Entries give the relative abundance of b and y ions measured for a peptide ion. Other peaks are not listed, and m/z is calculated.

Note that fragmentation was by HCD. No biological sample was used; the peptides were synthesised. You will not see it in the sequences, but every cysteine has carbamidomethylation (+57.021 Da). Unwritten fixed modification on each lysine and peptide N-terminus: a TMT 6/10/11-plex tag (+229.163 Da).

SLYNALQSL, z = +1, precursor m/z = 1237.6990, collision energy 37
132.1019|2% <y1>
317.2022|60% <b1>
430.2863|60% <b2>
593.3496|48% <b3>
707.3926|100% <b4>
778.4297|64% <b5>
891.5137|21% <b6>
1019.5723|7% <b7>
1106.6044|1% <b8>

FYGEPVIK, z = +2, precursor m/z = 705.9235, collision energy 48
376.2757|87% <y1>
377.2386|100% <b1>
489.3598|44% <y2>
540.3019|32% <b2>
588.4282|7% <y3>
597.3234|35% <b3>
685.4810|32% <y4>
726.3660|39% <b4>
823.4188|15% <b5>
871.5450|3% <y6>
922.4872|6% <b6>
1034.6084|2% <y7>

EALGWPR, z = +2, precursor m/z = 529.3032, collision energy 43
175.1190|32% <y1>
272.1717|29% <y2>
359.2128|34% <b1>
430.2499|47% <b2>
458.2510|4% <y3>
515.2725|9% <y4>
543.3340|37% <b3>
600.3555|100% <b4>
628.3566|6% <y5>
699.3937|27% <y6>
786.4348|12% <b5>

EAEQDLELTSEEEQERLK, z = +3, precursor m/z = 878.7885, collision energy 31
323.2341|44% <y3^2>
359.2128|33% <b1>
376.2757|33% <y1>
430.2499|11% <b2>
451.7847|33% <y5^2>
489.3598|22% <y2>
516.3060|33% <y6^2>
559.2925|22% <b3>
580.8273|33% <y7^2>
687.3511|11% <b4>
688.8646|11% <y9^2>
739.3884|22% <y10^2>
795.9305|33% <y11^2>
802.3781|89% <b5>
860.4517|22% <y12^2>
915.4621|22% <b6>
916.9938|100% <y13^2>
974.5073|22% <y14^2>
1038.5365|22% <y15^2>
1044.5046|56% <b7>
1073.5029|11% <b16^2>
1103.0579|22% <y16^2>
1130.0449|22% <b17^2>
1138.5764|56% <y17^2>
1157.5887|22% <b8>
1160.6472|11% <y7>
1477.7695|22% <y10>
1732.7963|11% <b13>

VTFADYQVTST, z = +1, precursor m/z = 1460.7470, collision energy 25
329.2386|15% <b1>
430.2863|12% <b2>
535.2722|1% <y5>
577.3547|18% <b3>
648.3918|26% <b4>
763.4188|98% <b5>
926.4821|42% <b6>
1054.5406|84% <b7>
1132.5157|3% <y10>
1153.6091|100% <b8>
1254.6567|42% <b9>
1341.6888|24% <b10>

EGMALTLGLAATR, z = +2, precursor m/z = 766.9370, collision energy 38
175.1190|86% <y1>
276.1666|7% <y2>
347.2037|7% <y3>
359.2128|100% <b1>
416.2343|43% <b2>
418.2408|14% <y4>
531.3250|7% <y5>
547.2748|50% <b3>
588.3464|29% <y6>
618.3119|64% <b4>
701.4304|21% <y7>
731.3959|64% <b5>
802.4781|36% <y8>
832.4436|57% <b6>
915.5622|21% <y9>
945.5276|21% <b7>
986.5993|36% <y10>
1002.5491|71% <b8>
1115.6332|14% <b9>
1117.6398|14% <y11>
1174.6613|64% <y12>
1186.6703|14% <b10>
1358.7551|7% <b12>